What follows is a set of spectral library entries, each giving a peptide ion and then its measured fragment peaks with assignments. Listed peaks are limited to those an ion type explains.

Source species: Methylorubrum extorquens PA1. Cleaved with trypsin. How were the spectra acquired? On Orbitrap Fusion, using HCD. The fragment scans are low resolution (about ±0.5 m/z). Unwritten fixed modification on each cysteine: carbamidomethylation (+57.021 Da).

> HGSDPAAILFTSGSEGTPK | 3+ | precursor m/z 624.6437
120.23 (873)(immonium F) 195.10 (307)(b2) 244.12 (630)(y2) 318.78 (305)(b7 2+) 345.14 (254)(y3)
432.02 (541)(b9 2+) 636.34 (732)(b7) 675.30 (736)(y7) 749.52 (999)(b8) 762.42 (420)(y8)
862.51 (757)(b9) 1010.53 (489)(y10)
How sure: 0.99